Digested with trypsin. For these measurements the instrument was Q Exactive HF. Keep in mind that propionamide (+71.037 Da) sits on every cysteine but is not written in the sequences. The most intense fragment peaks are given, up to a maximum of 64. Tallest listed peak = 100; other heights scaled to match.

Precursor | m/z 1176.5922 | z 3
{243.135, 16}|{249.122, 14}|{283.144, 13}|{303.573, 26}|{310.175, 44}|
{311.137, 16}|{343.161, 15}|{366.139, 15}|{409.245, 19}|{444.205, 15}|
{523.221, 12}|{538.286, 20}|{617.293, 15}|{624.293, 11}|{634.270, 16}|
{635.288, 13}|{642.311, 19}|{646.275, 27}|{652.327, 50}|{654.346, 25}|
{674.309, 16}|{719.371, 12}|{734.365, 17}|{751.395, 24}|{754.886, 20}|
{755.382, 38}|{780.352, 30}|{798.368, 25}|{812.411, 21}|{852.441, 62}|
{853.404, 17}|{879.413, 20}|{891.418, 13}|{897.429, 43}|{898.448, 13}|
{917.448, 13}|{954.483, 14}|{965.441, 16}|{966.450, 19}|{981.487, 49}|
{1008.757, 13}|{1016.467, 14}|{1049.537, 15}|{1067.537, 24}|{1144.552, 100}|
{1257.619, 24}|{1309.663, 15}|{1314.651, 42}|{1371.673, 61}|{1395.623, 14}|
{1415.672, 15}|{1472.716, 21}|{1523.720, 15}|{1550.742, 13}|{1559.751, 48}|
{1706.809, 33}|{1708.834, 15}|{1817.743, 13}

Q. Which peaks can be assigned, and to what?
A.
m/z 310.175: y2 +YK
m/z 409.245: y3 +V
m/z 538.286: y4 +E
m/z 652.327: y5 +N
m/z 751.395: y6 +V
m/z 852.441: y7 +T
m/z 981.487: y8 +E
m/z 1144.552: y9 +Y
m/z 1257.619: y10 +L
m/z 1314.651: y11 +G
m/z 1371.673: y12 +G
m/z 1472.716: y13 +T
m/z 1559.751: y14 +S
m/z 1706.809: y15 +F
m/z 311.137: b2 +YF
m/z 798.368: b7
m/z 897.429: b8 +V
m/z 1067.537: b10 +GL
m/z 1309.663: b12 +LE
m/z 1708.834: b16
m/z 734.365: y6-NH3
m/z 523.221: b4-H2O
m/z 780.352: b7-H2O
m/z 879.413: b8-H2O
m/z 1049.537: b10-H2O
m/z 283.144: a2
m/z 243.135: int(LE)
m/z 249.122: int(FT)
m/z 343.161: int(VNE)
m/z 444.205: int(ETVN)

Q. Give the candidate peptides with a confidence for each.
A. YFTESGLVGLLEQAAELFSTGGLYETVNEVYK
Conf.: firm
Lower-ranked matches: none

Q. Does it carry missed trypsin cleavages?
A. No site was missed.

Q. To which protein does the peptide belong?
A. Dedicator of cytokinesis 8 (DOCK8, E1BNA6), residues 1751 to 1782.